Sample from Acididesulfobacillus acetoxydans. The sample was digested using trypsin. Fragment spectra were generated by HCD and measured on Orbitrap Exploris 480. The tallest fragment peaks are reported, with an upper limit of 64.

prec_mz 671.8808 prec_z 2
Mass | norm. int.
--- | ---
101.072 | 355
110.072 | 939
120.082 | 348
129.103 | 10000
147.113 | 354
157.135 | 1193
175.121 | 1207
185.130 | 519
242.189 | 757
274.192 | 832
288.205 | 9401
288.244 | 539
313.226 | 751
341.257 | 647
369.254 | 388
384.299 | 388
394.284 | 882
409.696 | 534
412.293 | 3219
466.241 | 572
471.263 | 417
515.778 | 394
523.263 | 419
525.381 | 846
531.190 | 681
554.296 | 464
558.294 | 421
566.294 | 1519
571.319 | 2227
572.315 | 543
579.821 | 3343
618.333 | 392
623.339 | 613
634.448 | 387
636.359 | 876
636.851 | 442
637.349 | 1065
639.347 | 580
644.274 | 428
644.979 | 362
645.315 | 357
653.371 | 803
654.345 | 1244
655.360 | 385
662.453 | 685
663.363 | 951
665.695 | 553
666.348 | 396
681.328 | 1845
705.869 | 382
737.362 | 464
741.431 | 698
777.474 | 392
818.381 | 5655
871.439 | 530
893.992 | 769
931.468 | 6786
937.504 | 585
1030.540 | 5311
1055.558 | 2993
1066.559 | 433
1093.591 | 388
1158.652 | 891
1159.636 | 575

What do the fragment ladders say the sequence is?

The precursor has m/z 671.8808 and charge 2+, which gives a neutral mass of 1341.747 Da.

Take water plus a proton (19.018) as the start and read the y series from the C-terminus:
y1 175.121: +156.103 = R
y2 288.205: +113.084 = L/I
y4 566.294: +278.089 = maybe D + Y, or F + M, or M + M(+15.99); order not shown
y5 681.328: +115.034 = D
y6 818.381: +137.053 = H
y7 931.468: +113.087 = L/I
y8 1030.540: +99.072 = V
y9 1158.652: +128.112 = K
From the end of the y ladder to the whole peptide (MH+): 184.10 = maybe A + L/I, or P + S; order not shown

b ions, from the N-terminus, starting at a proton (1.007):
b2 185.130: +184.123 = maybe A + L/I; order not shown
b3 313.226: +128.096 = K
b4 412.293: +99.067 = V
b5 525.381: +113.088 = L/I
b7 777.474: +252.093 = maybe D + H; order not shown
b9 1055.558: +278.084 = maybe D + Y, or M + M(+15.99); order not shown
Remainder from the last b ion to MH+ minus water: 269.19 = maybe L/I + R; order not shown

The steps fix <184.123>KVLHD<278.084>LR, where a mass stands for residues that they leave open. Leu and Ile weigh the same, so both are written L.

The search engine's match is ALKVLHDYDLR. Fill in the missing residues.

AL accounts for the 184.123 gap (calc. 184.121).
YD accounts for the 278.084 gap (calc. 278.090).
Total: 1341.740 Da calculated, 1341.747 Da from the precursor.

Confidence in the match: 0.99
Assignments: y(1)+ 175.121, y(2)+ 288.205, y(4)+ 566.294, y(5)+ 681.328, y(6)+ 818.381, y(6)++ 409.696, y(7)+ 931.468, y(7)++ 466.241, y(8)+ 1030.540, y(8)++ 515.778, y(9)+ 1158.652, y(9)++ 579.821, y(10)++ 636.359, b(2)+ 185.130, b(3)+ 313.226, b(4)+ 412.293, b(5)+ 525.381, b(7)+ 777.474, b(9)+ 1055.558, b(4)-H2O+ 394.284, a(2)+ 157.135, a(4)+ 384.299, p-NH3++ 663.363, internal-LK 242.189, internal-LKV 341.257, internal-HDYD 531.190, immonium H 110.072